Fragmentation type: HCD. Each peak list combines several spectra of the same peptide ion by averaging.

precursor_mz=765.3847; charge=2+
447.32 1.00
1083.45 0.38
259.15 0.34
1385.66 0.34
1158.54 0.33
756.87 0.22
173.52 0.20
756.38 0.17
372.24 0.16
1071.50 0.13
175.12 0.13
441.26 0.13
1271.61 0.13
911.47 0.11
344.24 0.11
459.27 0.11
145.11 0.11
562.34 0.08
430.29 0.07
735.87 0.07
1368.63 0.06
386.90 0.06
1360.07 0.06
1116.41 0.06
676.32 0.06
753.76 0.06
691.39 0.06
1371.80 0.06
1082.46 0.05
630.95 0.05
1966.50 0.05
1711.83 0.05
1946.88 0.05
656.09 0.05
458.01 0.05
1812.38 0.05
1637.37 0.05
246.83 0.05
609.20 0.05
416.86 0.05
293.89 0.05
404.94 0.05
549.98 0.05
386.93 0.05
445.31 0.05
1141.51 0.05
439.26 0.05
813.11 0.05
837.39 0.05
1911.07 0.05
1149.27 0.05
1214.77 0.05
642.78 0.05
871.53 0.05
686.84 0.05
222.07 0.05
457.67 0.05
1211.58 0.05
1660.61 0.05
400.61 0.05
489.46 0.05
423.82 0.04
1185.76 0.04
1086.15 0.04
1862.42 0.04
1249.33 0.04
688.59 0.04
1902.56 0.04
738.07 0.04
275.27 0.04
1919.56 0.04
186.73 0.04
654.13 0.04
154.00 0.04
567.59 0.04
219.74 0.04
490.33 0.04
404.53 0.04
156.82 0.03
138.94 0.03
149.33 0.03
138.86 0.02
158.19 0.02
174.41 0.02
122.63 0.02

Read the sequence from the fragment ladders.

With m/z 765.3847 and charge 2+, the precursor has a neutral mass of 1528.755 Da.

Here is the y series, read from the C-terminus and starting from water plus a proton (19.018):
y1 175.12: +156.10 = R
y2 447.32: +272.20 = K(+144.10)
y3 562.34: +115.02 = D
y4 691.39: +129.05 = E
y6 911.47: +220.08 = a mass that would fit G + Y
y ion 1071.50: +160.03 = a mass that would fit C + G
y ion 1158.54: +87.04 = S
y ion 1271.61: +113.07 = L/I
The last y ion falls 258.15 short of MH+, which corresponds to N with the terminal +144.10

b-ion ladder, read starting at the N-terminus, from a single proton (1.007):
b1 259.15: +258.14 = N with the terminal +144.10
b2 372.24: +113.09 = L/I
b3 459.27: +87.03 = S
b5 676.32: +217.05 = a mass that would fit C + N
b ion 1083.45: +407.13 = a stretch that the mass alone does not identify
Last b -> MH+ - H2O (whole peptide): 428.30 = a mass that would fit K(+144.10) + R

Joining the ladders at b 676.32 and y 911.47: 57.02 = G
Joining the ladders at b 676.32 and y 691.39: 163.06 = Y

Combined: [+144.1021]-NLS{160.03}GYEDK[+144.1021]R. These steps give only the mass of each gap. Each L may be isoleucine.

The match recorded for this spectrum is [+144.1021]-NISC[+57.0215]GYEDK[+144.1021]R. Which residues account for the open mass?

Gap 160.03 -> C[+57.0215] (160.031)
The whole peptide comes to 1528.755 Da, against 1528.755 measured.

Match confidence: 0.99
Ion assignments:
ion	m/z
intact tag	145.11
y(1)	175.12
b(1)	259.15
a(2)	344.24
b(2)	372.24
y(2)-NH3	430.29
b(3)-H2O	441.26
y(2)	447.32
b(3)	459.27
y(3)	562.34
b(5)	676.32
y(4)	691.39
p-H2O^2	756.38
p-NH3^2	756.87
y(6)	911.47
y(7)	1071.50
b(8)	1083.45
y(8)-NH3	1141.51
y(8)	1158.54
y(9)	1271.61